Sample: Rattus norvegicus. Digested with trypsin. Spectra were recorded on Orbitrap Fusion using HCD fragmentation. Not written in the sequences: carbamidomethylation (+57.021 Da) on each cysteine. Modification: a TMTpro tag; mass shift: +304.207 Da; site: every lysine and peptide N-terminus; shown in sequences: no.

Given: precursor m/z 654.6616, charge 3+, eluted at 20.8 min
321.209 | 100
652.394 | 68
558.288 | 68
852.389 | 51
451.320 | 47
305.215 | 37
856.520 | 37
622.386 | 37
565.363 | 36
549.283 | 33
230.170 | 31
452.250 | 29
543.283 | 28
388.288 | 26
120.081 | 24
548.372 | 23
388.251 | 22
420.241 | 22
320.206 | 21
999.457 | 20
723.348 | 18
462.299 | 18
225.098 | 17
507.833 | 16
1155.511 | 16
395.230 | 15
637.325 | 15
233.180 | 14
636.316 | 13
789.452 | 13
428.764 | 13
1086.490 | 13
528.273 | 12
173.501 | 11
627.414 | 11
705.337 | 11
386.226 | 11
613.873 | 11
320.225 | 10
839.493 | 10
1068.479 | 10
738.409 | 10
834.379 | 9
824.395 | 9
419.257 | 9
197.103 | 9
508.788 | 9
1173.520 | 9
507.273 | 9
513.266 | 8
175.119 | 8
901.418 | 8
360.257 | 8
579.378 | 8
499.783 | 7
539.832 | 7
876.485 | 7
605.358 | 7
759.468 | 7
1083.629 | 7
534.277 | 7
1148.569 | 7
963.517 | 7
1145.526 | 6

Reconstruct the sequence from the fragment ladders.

Precursor (3+) at m/z 654.6616: neutral mass 1960.963 Da.

Stepping through the y ions from the C-terminus, beginning from water plus a proton (19.018):
y1 451.320: +432.302 = K(+304.21)
y2 565.363: +114.043 = N
y3 652.394: +87.031 = S
y4 789.452: +137.058 = H
y5 876.485: +87.033 = S
y6 963.517: +87.032 = S
How far from the last y ion to MH+? 998.45 = a gap of unknown composition

From a start of one proton (1.007), the b ions read from the N-terminal end:
b1 420.241: +419.234 = D with the terminal +304.21
b2 549.283: +129.042 = E
b3 636.316: +87.033 = S
b4 723.348: +87.032 = S
b5 852.389: +129.041 = E
b6 999.457: +147.068 = F
b7 1086.490: +87.033 = S
b8 1173.520: +87.030 = S

With a calculated mass of 1960.962 Da, DESSEFSSHSNK is the matched peptide.

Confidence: 99%
Fragment assignments:
m/z 120.081: F immonium
m/z 305.215: cleaved tag
m/z 386.226: y4-18^2
m/z 395.230: y4^2
m/z 420.241: b1
m/z 451.320: y1
m/z 549.283: b2
m/z 565.363: y2
m/z 636.316: b3
m/z 652.394: y3
m/z 705.337: b4-18
m/z 723.348: b4
m/z 789.452: y4
m/z 824.395: a5
m/z 834.379: b5-18
m/z 852.389: b5
m/z 876.485: y5
m/z 963.517: y6
m/z 999.457: b6
m/z 1068.479: b7-18
m/z 1086.490: b7
m/z 1145.526: a8
m/z 1155.511: b8-18
m/z 1173.520: b8